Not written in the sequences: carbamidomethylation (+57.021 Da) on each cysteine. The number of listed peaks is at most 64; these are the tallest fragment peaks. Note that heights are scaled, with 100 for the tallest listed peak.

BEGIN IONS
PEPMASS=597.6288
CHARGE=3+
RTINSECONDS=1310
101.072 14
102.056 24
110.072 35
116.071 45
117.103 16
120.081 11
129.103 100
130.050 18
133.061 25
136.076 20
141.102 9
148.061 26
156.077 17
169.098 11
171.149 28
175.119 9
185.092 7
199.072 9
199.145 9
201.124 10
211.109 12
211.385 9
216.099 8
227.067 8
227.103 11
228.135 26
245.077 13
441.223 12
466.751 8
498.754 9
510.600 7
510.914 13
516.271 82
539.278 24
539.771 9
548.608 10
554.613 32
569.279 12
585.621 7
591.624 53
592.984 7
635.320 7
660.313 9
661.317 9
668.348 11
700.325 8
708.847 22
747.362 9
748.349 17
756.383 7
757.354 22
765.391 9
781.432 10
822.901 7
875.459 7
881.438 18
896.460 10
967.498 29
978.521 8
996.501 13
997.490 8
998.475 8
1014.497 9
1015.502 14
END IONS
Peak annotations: 148.061 is y1+ +E; 466.751 is y8++; 516.271 is y13+++; 554.613 is y14+++ +D; 245.077 is b2+ +ED; 708.847 is b12++; 130.050 is y1-H2O+; 765.391 is y13-NH3++; 822.901 is y14-NH3++; 227.067 is b2-H2O+; 700.325 is b12-NH3++; 757.354 is b13-NH3++; 102.056 is a1+; 591.624 is precursor-H2O+++
Sequence: EDISERERSRASNLE
Conf.: weak, 60%
Measured neutral mass: 1789.865 Da

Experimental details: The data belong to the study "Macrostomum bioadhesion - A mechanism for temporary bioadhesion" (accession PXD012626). Sample source (organism): Macrostomum lignano. Conditions of this sample: strain: DV1; material: tail tissue; extract: deglycosylated. Enzyme: Lys-N. Fragmentation was carried out by HCD, with Q Exactive as the instrument.